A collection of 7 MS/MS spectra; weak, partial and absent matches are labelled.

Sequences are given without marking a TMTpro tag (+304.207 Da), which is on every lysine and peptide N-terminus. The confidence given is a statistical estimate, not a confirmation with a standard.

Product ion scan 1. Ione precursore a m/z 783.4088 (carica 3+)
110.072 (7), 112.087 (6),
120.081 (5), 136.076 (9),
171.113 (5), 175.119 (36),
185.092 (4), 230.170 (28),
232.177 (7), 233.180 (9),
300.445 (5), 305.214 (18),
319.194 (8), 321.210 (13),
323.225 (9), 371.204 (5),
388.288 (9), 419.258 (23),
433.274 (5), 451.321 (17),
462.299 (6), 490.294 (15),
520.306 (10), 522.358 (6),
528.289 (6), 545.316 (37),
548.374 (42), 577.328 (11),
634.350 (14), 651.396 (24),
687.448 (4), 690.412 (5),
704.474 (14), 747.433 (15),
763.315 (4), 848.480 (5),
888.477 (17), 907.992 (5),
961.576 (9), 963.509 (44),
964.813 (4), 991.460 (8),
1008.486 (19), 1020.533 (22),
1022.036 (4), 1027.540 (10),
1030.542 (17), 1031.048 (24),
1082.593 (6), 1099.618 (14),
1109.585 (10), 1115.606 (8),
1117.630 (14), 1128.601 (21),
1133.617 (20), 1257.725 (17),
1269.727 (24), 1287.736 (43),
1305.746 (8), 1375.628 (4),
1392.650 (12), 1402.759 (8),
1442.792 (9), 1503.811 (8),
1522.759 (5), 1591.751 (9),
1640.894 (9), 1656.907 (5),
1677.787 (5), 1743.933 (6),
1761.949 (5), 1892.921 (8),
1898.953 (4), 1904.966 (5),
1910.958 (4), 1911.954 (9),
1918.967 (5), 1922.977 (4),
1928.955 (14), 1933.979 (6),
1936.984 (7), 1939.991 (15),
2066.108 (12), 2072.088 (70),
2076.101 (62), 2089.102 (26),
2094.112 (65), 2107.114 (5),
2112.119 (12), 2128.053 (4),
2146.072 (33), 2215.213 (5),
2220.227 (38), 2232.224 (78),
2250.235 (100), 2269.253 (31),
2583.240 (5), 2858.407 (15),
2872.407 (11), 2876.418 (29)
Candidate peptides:
* NASGLTN[Deamidated]GLS[Phospho]SQERPK (high)
Formula: C83[13C]14H165N24[15N]4O36P
Observed mass: 2347.205 Da
Order not shown by the fragments: S10-S11, Q12-E13
Ions assigned: y1 451.32 | y2 548.37 | y3 704.47 | y5 961.58 | b1 419.26 | b2 490.29 | b3 577.33 | b4 634.35 | b5 747.43 | b6 848.48 | b7 963.51 | b8 1020.53 | b9 1133.62 | y3-17 687.45 | y7-98 1117.63 | y9-98 1287.74 | y10-98 1402.76 | y11-98 1503.81 | y15-18 1911.95 | b9-18 1115.61 | a2 462.30 | immonium R-17 112.09 | tag ion 305.21

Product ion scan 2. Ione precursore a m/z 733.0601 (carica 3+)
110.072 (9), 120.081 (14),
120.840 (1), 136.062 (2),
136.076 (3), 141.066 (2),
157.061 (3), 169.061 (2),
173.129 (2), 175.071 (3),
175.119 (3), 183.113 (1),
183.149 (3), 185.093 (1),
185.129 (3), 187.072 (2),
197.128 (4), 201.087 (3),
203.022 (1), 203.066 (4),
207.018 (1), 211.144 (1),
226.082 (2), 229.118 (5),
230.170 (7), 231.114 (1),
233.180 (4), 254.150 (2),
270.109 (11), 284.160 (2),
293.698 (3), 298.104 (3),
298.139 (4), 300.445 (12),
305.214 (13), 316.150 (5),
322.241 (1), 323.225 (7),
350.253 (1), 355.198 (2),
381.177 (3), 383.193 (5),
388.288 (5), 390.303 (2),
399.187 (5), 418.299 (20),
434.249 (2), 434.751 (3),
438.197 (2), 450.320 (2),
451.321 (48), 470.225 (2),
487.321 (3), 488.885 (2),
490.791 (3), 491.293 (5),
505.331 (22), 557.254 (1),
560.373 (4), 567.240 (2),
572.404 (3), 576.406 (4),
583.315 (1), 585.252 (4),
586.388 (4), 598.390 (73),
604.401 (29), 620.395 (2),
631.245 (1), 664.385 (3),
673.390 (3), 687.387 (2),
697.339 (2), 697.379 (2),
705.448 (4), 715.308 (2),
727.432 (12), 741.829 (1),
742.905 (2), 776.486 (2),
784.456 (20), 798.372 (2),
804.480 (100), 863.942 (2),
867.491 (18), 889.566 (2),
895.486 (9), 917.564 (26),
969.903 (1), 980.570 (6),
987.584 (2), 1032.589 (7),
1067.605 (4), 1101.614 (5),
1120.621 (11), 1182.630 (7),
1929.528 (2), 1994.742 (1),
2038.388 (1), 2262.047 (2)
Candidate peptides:
* LSVEALN[Deamidated]S[Phospho]LTGEFK (high)
Formula: C83[13C]14H160N17[15N]4O33P
Observed mass: 2196.158 Da
Order not shown by the fragments: E4-A5, S8-T10
Ions assigned: y1 451.32 | y2 598.39 | y3 727.43 | y4 784.46 | b1 418.30 | b2 505.33 | b3 604.40 | b5 804.48 | b6 917.56 | b7 1032.59 | y5-18 867.49 | y5-18^2 434.25 | y6-18 980.57 | y6-18^2 490.79 | y7-98 1067.61 | y8-98 1182.63 | b2-18 487.32 | b3-18 586.39 | b8-98 1101.61 | a1 390.30 | a3 576.41 | a5 776.49 | a6 889.57 | int GE-18 169.06 | int AL 185.13 | int GE 187.07 | int EA 201.09 | int VE 229.12 | int SVE-18 298.14 | int SVE 316.15 | immonium F 120.08 | tag ion 305.21

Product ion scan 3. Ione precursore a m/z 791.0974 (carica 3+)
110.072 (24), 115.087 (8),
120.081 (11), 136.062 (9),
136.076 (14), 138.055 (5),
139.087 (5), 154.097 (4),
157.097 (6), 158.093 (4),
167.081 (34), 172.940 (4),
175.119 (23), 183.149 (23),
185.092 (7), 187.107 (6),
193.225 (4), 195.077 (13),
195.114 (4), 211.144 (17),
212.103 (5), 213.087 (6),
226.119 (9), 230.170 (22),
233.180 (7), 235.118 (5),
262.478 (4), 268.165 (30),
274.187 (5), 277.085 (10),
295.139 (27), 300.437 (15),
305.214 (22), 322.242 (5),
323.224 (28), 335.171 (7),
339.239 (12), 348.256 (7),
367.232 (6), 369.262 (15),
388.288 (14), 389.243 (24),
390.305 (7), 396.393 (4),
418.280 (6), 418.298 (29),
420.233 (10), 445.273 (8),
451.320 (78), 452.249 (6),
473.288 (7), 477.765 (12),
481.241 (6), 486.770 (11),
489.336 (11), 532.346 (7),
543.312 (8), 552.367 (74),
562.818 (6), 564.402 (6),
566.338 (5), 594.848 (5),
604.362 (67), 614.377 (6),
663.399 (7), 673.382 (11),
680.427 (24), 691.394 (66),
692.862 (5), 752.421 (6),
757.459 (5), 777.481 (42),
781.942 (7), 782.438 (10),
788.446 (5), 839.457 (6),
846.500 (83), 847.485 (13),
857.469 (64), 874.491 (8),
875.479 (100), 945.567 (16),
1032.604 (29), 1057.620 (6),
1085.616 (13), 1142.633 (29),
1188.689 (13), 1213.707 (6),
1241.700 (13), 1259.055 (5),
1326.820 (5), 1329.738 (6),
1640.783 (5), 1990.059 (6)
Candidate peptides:
* LADSPSPLGVSVS[Phospho]PQTK (very high)
Formula: C89[13C]14H174N21[15N]4O35P
Observed mass: 2370.270 Da
Order not shown by the fragments: P7-L8, S11-S13
Ions assigned: y1 451.32 | y2 552.37 | y3 680.43 | y4 777.48 | y4^2 389.24 | b1 418.30 | b2 489.34 | b3 604.36 | b4 691.39 | b5 788.45 | b6 875.48 | b8 1085.62 | b9 1142.63 | b10 1241.70 | y3-17 663.40 | y5-98 846.50 | y6-98 945.57 | y6-98^2 473.29 | y7-98 1032.60 | y8-98^2 566.34 | y9-98 1188.69 | y9-98^2 594.85 | b4-18 673.38 | b6-18 857.47 | a1 390.31 | a6 847.49 | a8 1057.62 | a10 1213.71 | int GV 157.10 | int SP-18 167.08 | int PL-28 183.15 | int SP 185.09 | int VS 187.11 | int PL 211.14 | int PQ 226.12 | int PLG 268.17 | int PLGV 367.23 | int PSPLG 452.25 | tag ion 305.21

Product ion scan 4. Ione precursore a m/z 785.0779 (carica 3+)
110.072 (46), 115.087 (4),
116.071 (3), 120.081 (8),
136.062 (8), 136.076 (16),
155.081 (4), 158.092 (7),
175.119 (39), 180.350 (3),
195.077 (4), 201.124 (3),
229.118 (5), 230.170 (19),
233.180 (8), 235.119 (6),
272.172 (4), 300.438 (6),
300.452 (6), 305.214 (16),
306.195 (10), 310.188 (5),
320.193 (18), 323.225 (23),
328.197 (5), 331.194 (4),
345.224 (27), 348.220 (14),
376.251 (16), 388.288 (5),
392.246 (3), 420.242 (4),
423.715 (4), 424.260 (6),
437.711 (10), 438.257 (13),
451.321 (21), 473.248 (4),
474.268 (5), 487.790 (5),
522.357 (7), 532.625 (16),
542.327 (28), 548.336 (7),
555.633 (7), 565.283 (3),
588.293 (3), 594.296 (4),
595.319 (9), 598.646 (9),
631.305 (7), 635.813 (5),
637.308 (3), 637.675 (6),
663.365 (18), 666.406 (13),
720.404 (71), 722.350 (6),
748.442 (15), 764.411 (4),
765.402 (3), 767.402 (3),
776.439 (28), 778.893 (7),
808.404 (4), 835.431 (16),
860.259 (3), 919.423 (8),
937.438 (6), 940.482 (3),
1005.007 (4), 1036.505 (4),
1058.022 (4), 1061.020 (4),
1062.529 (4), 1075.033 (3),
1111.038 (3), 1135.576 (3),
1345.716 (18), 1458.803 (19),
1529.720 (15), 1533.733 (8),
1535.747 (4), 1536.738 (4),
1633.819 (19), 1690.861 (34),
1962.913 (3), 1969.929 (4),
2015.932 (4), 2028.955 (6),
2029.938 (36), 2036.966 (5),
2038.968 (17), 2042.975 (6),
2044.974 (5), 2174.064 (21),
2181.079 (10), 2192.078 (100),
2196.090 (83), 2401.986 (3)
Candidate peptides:
* N[Deamidated]KDTGTYEDFVEGLR (moderate)
Observed mass: 2352.212 Da
Ions assigned: y1 175.12 | y3 345.22 | y4 474.27 | y6 720.40 | y7 835.43 | b1 420.24 | b9 1633.82 | b11^2 940.48 | b12^2 1005.01 | y1-17 158.09 | y3-17 328.20 | b9-18^2 808.40 | a1 392.25 | immonium F 120.08 | immonium Y 136.08 | tag ion 305.21

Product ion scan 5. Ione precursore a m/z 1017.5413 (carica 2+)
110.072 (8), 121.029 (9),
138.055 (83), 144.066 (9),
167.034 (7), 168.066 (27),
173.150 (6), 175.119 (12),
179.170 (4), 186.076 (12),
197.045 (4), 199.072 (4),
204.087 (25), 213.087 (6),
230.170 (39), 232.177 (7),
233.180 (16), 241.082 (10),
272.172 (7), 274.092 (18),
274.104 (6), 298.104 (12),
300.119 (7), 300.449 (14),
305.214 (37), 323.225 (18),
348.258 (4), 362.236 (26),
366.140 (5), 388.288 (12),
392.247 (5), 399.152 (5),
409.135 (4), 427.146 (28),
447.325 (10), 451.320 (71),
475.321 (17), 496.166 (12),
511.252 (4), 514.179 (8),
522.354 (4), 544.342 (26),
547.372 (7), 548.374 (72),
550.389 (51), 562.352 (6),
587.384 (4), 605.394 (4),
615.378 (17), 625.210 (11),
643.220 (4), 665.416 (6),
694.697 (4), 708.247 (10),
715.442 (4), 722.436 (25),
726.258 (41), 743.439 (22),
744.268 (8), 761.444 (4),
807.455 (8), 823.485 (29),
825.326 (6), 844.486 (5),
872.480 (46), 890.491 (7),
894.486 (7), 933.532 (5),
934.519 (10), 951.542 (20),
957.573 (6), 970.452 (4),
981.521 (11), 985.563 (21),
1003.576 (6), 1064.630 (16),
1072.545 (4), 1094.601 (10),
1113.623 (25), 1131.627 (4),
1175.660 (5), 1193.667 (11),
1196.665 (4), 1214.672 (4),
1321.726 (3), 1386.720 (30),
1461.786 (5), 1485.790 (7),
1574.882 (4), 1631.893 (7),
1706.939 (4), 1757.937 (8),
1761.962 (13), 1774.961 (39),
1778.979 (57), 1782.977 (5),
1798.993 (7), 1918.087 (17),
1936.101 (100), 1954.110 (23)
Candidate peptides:
* GISAQEIQT[Phospho]GN[Deamidated]VK (high)
Formula: C72[13C]14H147N18[15N]4O31P
Observed mass: 2033.068 Da
Order not shown by the fragments: A4-Q5
Ions assigned: y1 451.32 | y2 550.39 | y3 665.42 | y4 722.44 | b1 362.24 | b2 475.32 | b3 562.35 | b5 761.44 | b6 890.49 | b7 1003.58 | b8 1131.63 | y6-98 933.53 | y8-98 1175.66 | y11-98 1461.79 | y12-98 1574.88 | b3-18 544.34 | b4-18 615.38 | b5-18 743.44 | b6-18 872.48 | b7-18 985.56 | b8-18 1113.62 | b9-98 1214.67 | b11-98 1386.72 | b12-98 1485.79 | a2 447.33 | tag ion 305.21

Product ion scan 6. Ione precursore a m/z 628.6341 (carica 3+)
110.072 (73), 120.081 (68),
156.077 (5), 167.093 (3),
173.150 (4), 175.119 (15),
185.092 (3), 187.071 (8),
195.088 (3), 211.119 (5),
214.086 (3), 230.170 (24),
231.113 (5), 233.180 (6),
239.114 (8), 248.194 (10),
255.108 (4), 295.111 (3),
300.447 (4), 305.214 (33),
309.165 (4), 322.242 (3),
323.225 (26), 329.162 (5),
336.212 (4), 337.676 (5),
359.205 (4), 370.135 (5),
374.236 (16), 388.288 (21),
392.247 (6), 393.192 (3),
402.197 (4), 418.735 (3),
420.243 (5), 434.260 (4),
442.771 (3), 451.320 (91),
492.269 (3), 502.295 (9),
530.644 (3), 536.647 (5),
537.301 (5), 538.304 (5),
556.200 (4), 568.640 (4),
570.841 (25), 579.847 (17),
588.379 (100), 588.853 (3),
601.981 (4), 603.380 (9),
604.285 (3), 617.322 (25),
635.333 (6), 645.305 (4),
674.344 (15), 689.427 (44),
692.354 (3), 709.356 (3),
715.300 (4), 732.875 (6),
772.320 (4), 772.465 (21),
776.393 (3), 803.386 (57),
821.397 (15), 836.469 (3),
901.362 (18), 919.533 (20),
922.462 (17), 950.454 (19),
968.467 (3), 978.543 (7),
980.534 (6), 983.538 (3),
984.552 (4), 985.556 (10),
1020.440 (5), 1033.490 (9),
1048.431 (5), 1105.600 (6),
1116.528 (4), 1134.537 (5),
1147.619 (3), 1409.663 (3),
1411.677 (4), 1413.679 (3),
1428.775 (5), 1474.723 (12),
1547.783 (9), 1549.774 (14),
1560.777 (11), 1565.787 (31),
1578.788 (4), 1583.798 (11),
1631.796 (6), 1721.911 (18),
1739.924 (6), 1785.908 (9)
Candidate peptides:
* S[Phospho]QN[Deamidated]GEFM[Oxidation]THK (high)
Formula: C65[13C]14H125N16[15N]4O28PS
Observed mass: 1882.880 Da
Order not shown by the fragments: S1-N3
Ions assigned: y1 451.32 | y2 588.38 | y3 689.43 | y4 836.47 | y4^2 418.74 | y5 983.54 | y5^2 492.27 | b3 715.30 | b4 772.32 | b5 901.36 | b6 1048.43 | y3-18^2 336.21 | y4-64 772.47 | y5-64 919.53 | y7-64 1105.60 | b2-98 502.30 | b3-98 617.32 | b4-98 674.34 | b5-98 803.39 | b6-98 950.45 | a6 1020.44 | int GE 187.07 | int TH-28 211.12 | int TH 239.11 | int FM[Oxidation] 295.11 | immonium H 110.07 | immonium F 120.08 | tag ion 305.21

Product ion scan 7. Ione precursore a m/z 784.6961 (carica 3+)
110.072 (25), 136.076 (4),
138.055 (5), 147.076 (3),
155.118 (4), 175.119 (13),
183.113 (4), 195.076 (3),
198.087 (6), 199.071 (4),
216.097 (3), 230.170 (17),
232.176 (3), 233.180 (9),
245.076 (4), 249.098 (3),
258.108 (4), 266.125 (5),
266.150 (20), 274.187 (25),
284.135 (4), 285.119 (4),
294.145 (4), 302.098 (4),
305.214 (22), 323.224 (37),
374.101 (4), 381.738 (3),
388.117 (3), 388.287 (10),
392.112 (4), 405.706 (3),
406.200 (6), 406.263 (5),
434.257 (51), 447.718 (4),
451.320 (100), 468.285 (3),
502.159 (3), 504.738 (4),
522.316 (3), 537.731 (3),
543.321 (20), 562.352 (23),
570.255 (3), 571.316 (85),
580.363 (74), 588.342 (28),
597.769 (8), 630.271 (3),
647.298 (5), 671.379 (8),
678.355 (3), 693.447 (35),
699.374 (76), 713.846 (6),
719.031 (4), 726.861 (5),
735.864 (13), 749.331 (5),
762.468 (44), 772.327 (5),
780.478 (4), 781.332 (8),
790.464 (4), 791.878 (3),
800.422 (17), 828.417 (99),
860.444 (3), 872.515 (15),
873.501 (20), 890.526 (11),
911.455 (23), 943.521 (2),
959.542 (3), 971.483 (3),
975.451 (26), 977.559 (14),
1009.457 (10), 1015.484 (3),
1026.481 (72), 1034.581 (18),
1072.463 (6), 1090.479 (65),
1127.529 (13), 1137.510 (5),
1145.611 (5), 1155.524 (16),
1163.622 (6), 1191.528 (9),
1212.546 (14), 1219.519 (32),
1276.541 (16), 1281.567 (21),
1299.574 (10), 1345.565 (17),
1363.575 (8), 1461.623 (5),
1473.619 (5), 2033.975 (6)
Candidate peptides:
* EHQEM[Oxidation]DEGSQS[Phospho]LEK as its M+1 isotope (very high)
Formula: C81[13C]14H154N21[15N]4O39PS
Observed mass: 2351.066 Da (M+1 peak)
Order not shown by the fragments: none
Ions assigned: y1 451.32 | y2 580.36 | y3 693.45 | y4 860.44 | b1 434.26 | b2 571.32 | b3 699.37 | b4 828.42 | b5 975.45 | b6 1090.48 | b7 1219.52 | b8 1276.54 | b9 1363.58 | y2-18 562.35 | y4-98 762.47 | y4-98^2 381.74 | y5-98 890.53 | y5-17 971.48 | y6-98 977.56 | y7-98 1034.58 | y8-98 1163.62 | b4-18^2 405.71 | b4-17^2 406.20 | b5-64 911.46 | b6-64 1026.48 | b6-18 1072.46 | b7-64 1155.52 | b8-64 1212.55 | b9-64 1299.57 | b9-18 1345.57 | b10-18 1473.62 | a1 406.26 | a2 543.32 | a3 671.38 | a4 800.42 | a7 1191.53 | int SQ-18 198.09 | int SQ 216.10 | int DE 245.08 | int QE 258.11 | int HQ 266.13 | int DEG 302.10 | int EM[Oxidation]D-18 374.10 | int EM[Oxidation]D 392.11 | immonium H 110.07 | tag ion 305.21

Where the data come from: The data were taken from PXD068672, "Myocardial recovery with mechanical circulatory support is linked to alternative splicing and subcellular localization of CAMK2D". Organism of origin: Homo sapiens. The digestion used trypsin. Mass spectrometer used: Q Exactive HF-X. These are deconvoluted peaks, so an ion of higher charge, the precursor included, can appear at its 1+ m/z.